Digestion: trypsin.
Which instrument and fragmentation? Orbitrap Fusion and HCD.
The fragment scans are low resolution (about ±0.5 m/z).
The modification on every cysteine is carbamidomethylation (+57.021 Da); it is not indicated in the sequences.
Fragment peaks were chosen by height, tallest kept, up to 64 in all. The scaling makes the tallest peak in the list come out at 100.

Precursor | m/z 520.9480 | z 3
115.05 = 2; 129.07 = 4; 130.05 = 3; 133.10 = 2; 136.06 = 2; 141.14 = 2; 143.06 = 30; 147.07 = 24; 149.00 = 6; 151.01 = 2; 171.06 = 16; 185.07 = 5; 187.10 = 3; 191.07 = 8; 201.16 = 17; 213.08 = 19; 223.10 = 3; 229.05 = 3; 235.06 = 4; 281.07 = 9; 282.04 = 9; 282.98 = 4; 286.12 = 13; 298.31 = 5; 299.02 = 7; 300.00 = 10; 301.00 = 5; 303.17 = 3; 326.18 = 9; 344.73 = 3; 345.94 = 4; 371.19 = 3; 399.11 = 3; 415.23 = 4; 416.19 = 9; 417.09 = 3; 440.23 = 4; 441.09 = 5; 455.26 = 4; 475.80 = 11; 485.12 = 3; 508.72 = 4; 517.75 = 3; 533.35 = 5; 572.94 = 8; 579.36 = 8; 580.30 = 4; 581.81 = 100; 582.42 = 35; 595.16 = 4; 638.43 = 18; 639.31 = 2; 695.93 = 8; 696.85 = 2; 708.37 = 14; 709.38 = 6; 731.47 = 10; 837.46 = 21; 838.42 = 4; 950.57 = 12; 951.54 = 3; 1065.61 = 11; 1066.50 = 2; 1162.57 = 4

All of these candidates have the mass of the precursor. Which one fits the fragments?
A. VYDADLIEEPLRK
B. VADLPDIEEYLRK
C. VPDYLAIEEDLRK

B: VADLPDIEEYLRK. Matched fragment ions of the b and y series: 4 for A, 18 for B and 4 for C.

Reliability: 0.99
Fragment ions: 129.07 (y1-H2O+); 136.06 (Imm-Y); 143.06 (a2+); 147.07 (y1+); 171.06 (b2+); 286.12 (b3+); 303.17 (y2+); 371.19 (a4+); 416.19 (y3+); 417.09 (y3+ 13C); 475.80 (y7++); 533.35 (y8++); 572.94 (y9-H2O++); 579.36 (y4+); 580.30 (y4+ 13C); 581.81 (y9++); 638.43 (y10++); 695.93 (y11++); 708.37 (y5+); 709.38 (y5+ 13C); 731.47 (y12++); 837.46 (y6+); 838.42 (y6+ 13C); 950.57 (y7+); 951.54 (y7+ 13C); 1065.61 (y8+); 1066.50 (y8+ 13C); 1162.57 (y9+)